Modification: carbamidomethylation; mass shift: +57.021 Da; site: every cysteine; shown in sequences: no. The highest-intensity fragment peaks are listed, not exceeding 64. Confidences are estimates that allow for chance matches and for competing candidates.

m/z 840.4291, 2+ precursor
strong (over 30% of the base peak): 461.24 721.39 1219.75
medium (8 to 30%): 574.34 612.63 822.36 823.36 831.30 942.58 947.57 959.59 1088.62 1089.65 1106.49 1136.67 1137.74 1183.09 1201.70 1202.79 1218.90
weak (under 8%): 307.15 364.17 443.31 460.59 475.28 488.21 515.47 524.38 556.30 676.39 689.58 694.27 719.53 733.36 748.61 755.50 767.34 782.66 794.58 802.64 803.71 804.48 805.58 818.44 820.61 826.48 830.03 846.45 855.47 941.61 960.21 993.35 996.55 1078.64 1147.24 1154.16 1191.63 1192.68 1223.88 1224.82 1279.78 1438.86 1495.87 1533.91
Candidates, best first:
  IADTSNMLLFIPGCK (high)
Monoisotopic mass: 1678.8422 Da; Mass error: +0.8 ppm; Share of listed intensity explained: 62%; Backbone bonds with an ion: 11 of 14; Stretches of unproven order: I1-A2, D3-T4, N6-M7
Assigned peaks: 307.15: y2, 364.17: y3, 443.31: y4-H2O, 461.24: y4, 488.21: b5, 556.30: y5-H2O, 574.34: y5, 721.39: y6, 733.36: b7, 818.44: a8, 831.30: prec-H2O²⁺, 846.45: b8, 941.61: b9-H2O, 942.58: b9-NH3, 947.57: y8, 959.59: b9, 1088.62: b10-H2O, 1106.49: b10, 1192.68: y10, 1201.70: b11-H2O, 1202.79: b11-NH3, 1219.75: b11, 1279.78: y11, 1495.87: y13, 1533.91: b14

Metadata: organism=Homo sapiens. Sample conditions: strain: 293FT; material: cell lysate immunoprecipitate; extract: co-immunoprecipitation, in-gel tryptic digest. Low-resolution MS/MS; allow 0.5 m/z on fragment masses.